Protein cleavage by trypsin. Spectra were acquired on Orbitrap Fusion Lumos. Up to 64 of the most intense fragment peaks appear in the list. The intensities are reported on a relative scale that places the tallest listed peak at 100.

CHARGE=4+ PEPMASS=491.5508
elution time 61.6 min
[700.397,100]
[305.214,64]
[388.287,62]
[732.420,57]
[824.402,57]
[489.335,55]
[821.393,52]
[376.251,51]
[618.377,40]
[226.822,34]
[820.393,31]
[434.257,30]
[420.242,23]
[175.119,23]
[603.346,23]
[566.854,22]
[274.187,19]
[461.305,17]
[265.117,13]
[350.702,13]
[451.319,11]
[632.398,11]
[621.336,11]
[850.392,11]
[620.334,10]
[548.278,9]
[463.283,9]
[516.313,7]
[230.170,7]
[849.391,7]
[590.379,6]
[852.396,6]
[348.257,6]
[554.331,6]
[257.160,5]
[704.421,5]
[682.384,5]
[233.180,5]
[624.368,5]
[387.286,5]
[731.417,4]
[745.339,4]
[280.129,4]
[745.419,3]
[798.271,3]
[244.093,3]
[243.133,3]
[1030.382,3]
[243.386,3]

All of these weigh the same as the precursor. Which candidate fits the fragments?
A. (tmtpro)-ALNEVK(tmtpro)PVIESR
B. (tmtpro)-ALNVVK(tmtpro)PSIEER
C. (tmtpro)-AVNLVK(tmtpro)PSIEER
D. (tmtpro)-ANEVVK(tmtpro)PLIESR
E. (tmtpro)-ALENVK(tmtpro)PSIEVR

(tmtpro)-ALENVK(tmtpro)PSIEVR, choice E.

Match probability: 99%
Marked peaks: 175.119: y1, 243.133: internal LE, 244.093: internal EN, 257.160: y2-NH3, 274.187: y2, 305.214: whole tag, 348.257: a1, 350.702: y6++, 376.251: b1, 489.335: b2, 516.313: y4, 566.854: y7++, 590.379: a3, 603.346: y5, 618.377: b3, 632.398: b6++, 682.384: y6-H2O, 700.397: y6, 704.421: a4, 732.420: b4